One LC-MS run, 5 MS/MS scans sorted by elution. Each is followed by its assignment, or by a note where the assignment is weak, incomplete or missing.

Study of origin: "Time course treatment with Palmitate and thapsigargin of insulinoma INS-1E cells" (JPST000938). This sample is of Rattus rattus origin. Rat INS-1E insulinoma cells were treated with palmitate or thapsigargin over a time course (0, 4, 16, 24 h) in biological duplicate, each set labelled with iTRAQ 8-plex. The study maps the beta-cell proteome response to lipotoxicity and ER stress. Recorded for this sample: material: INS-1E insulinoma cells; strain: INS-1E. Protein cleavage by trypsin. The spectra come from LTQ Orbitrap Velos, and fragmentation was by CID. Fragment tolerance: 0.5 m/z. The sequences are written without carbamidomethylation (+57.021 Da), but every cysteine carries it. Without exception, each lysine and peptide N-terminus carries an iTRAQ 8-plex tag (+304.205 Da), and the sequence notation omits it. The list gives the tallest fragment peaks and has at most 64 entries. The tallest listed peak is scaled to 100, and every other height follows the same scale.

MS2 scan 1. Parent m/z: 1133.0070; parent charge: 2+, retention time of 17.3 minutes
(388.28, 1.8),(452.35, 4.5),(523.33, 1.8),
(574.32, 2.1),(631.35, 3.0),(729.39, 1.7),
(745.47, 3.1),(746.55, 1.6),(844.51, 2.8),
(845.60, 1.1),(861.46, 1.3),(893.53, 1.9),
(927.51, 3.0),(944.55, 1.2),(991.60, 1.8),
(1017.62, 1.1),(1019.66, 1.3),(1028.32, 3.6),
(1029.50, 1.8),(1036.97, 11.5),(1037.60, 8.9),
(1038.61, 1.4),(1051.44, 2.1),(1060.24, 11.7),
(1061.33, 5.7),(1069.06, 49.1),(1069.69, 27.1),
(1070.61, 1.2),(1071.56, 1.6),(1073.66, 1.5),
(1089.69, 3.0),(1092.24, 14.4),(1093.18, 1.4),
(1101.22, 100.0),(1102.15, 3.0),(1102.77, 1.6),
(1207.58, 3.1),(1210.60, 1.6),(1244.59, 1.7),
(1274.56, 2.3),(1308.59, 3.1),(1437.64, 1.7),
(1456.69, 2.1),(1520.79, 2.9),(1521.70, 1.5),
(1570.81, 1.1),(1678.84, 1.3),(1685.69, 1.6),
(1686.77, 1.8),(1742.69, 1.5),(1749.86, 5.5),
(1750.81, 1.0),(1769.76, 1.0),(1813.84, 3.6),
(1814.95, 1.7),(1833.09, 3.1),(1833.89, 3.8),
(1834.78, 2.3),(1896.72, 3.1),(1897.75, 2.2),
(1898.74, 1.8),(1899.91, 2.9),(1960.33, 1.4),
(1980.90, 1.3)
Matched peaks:
y5: 574.32
y6 +G: 631.35
y7 +N: 745.47
y8 +V: 844.51
y11 +SEM[Oxidation]: 1207.58
y12 +T: 1308.59
b9: 1274.56
b11 +M[Oxidation]V: 1520.79
b15: 1833.89
y7 isotope: 746.55
y8 isotope: 845.60
b11 isotope: 1521.70
b15 isotope: 1834.78
Suggested sequence: MAGTM[Dioxidation]ETSEM[Oxidation]VNGAAEQR
Chance of being right: 30%
Other candidates: M[Oxidation]AGTM[Dioxidation]ETSEMVNGAAEQR, probability 10%
Same sequence; the site is what is uncertain.

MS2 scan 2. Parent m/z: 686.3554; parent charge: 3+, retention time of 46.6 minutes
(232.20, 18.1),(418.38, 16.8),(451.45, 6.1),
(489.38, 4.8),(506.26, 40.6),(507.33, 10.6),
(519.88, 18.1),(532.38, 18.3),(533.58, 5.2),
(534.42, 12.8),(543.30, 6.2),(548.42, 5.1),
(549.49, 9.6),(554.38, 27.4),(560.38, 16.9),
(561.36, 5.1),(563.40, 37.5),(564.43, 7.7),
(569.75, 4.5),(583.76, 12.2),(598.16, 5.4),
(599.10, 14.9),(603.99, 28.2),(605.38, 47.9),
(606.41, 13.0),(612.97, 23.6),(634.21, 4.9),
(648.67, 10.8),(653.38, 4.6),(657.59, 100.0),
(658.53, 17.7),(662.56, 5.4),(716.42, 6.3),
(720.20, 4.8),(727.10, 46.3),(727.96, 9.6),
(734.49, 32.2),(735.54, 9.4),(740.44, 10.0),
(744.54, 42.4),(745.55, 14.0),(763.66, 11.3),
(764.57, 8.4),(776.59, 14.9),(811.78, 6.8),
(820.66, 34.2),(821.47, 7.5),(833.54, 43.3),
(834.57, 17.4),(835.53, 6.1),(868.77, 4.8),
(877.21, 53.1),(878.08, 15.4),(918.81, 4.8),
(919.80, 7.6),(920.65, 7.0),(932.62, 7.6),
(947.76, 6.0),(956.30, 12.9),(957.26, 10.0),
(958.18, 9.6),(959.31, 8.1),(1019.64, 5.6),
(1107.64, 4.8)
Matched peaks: none made
Suggested sequence: not identified

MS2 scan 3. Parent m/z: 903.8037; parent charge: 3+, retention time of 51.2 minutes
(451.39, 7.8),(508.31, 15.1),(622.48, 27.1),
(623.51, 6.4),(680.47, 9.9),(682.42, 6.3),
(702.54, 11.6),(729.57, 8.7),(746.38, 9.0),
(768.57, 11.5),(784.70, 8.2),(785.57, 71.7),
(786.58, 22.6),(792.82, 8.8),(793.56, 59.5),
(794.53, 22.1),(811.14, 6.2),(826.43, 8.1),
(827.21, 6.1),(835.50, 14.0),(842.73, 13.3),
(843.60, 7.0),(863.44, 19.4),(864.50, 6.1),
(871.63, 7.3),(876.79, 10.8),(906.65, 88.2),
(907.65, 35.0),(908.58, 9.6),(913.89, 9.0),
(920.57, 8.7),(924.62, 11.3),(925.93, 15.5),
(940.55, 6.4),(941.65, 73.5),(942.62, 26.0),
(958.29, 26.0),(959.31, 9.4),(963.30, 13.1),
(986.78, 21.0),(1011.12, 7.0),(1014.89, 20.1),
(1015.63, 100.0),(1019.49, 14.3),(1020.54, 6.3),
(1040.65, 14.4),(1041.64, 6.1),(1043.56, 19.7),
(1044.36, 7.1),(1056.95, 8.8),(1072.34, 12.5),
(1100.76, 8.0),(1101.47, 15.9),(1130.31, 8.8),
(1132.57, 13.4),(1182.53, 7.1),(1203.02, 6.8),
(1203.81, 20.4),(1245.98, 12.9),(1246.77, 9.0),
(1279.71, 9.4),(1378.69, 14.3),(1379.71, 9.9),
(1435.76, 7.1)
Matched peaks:
y1 +K: 451.39
y2 +G: 508.31
y3 +N: 622.48
y4 +Y: 785.57
y6 +GV: 941.65
y7 +V: 1040.65
y8 +M[Dioxidation]: 1203.81
y16++: 1015.63
y17++ +I: 1072.34
b3 +DM[Oxidation]I: 680.47
b4 +I: 793.56
b5 +L: 906.65
b7 +PE: 1132.57
b12++: 835.50
b14++ +VG: 913.89
b15++ +V: 963.30
b18++ +YNG: 1130.31
y4-NH3: 768.57
y6-NH3: 924.62
y3 isotope: 623.51
y4 isotope: 786.58
b4 isotope: 794.53
b5 isotope: 907.65
y6 isotope: 942.62
y7 isotope: 1041.64
Suggested sequence: DM[Oxidation]IILPEMVGSM[Dioxidation]VGVYNGK
Chance of being right: 60%
Other candidates: DM[Oxidation]IILPEM[Dioxidation]VGSMVGVYNGK, probability 25%
Same sequence; the site is what is uncertain.
Protein match: Small ribosomal subunit protein uS19 (Rps15, P62845)

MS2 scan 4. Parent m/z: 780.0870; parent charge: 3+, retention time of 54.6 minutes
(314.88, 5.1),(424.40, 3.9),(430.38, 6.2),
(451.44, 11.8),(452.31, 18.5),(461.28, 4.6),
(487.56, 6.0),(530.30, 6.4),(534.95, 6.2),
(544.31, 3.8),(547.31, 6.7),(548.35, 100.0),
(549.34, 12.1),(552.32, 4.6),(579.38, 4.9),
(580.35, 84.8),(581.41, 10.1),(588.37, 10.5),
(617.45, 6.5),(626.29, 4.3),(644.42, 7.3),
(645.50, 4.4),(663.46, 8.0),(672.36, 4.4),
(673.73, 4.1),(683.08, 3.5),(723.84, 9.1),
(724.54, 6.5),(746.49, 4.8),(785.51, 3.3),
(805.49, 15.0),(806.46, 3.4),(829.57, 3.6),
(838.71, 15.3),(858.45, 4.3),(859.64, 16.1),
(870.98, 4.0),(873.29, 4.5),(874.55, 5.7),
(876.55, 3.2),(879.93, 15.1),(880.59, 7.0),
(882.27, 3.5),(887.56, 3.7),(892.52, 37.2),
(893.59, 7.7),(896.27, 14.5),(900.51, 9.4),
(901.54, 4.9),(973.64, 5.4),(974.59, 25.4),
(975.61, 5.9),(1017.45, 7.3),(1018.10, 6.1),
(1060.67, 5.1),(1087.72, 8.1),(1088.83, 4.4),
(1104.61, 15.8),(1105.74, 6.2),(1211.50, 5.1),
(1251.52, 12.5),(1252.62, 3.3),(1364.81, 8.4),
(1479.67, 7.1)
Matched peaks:
y1 +K: 451.44
y2 +P: 548.35
y4 +TN[Ammonia-loss]: 746.49
y5 +I: 859.64
y5++: 430.38
y6 +D: 974.59
y7 +L: 1087.72
y10++ +PDF: 723.84
y13++ +PQS: 879.93
b1 +F: 452.31
b2 +Q: 580.35
b4 +PQ: 805.49
b5 +S: 892.52
b7 +PD: 1104.61
b8++ +F: 626.29
b9 +L: 1364.81
b9++: 683.08
b10 +D: 1479.67
b13++ +ITN[Ammonia-loss]: 896.27
b5-H2O: 874.55
b12-H2O++: 838.71
a1: 424.40
y2 isotope: 549.34
b2 isotope: 581.41
b4 isotope: 806.46
b5 isotope: 893.59
y6 isotope: 975.61
y7 isotope: 1088.83
b7 isotope: 1105.74
Suggested sequence: FQPQSPDFLDITN[Ammonia-loss]PK
Chance of being right: 65%

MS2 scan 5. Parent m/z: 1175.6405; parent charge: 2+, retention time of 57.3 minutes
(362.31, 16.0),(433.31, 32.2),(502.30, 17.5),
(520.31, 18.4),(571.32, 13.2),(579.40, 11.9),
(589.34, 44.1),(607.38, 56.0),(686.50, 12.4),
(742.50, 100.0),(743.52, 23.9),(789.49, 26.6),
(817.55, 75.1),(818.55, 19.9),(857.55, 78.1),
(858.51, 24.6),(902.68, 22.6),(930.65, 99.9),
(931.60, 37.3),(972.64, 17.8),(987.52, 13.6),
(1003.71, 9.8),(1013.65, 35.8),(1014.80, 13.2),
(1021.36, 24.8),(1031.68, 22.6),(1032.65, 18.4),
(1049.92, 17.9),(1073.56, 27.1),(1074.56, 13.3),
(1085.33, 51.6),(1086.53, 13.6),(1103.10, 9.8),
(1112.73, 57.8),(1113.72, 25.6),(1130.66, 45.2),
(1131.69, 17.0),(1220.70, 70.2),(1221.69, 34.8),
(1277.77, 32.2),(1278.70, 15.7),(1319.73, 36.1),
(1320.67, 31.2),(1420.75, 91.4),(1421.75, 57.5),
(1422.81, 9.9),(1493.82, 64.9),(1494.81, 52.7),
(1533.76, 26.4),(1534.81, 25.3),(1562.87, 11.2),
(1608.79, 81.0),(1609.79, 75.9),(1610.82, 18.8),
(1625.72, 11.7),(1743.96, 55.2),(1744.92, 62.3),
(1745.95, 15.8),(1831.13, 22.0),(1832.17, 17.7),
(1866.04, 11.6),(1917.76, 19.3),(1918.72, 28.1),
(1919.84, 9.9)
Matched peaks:
y4: 742.50
y5 +D: 857.55
y6 +D: 972.64
y7 +T: 1073.56
y8 +F: 1220.70
y9 +V: 1319.73
y10 +T: 1420.75
y11 +I: 1533.76
y13 +PL: 1743.96
y14 +S: 1831.13
b1 +G: 362.31
b2 +A: 433.31
b3 +S: 520.31
b4 +S: 607.38
b6 +PL: 817.55
b7 +I: 930.65
b8 +T: 1031.68
b9 +V: 1130.66
b10 +F: 1277.77
b12 +TD: 1493.82
b13 +D: 1608.79
b14++ +K: 1021.36
b15++ +G: 1049.92
b16++ +A: 1085.33
b3-H2O: 502.30
b4-H2O: 589.34
b5-H2O: 686.50
b8-H2O: 1013.65
b9-H2O: 1112.73
a4: 579.40
a6: 789.49
a7: 902.68
y4 isotope: 743.52
b6 isotope: 818.55
y5 isotope: 858.51
b7 isotope: 931.60
b8-H2O isotope: 1014.80
b8 isotope: 1032.65
y7 isotope: 1074.56
b9-H2O isotope: 1113.72
b9 isotope: 1131.69
y8 isotope: 1221.69
b10 isotope: 1278.70
y9 isotope: 1320.67
y10 isotope: 1421.75
b12 isotope: 1494.81
y11 isotope: 1534.81
b13 isotope: 1609.79
y13 isotope: 1744.92
y14 isotope: 1832.17
Suggested sequence: GASSPLITVFTDDKGAY
Chance of being right: 99%
Chemical formula: C92[13C]14H168N24[15N]2O33 | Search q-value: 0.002 | Protein match: Nodal modulator 1 (Nomo1, D3ZSA9)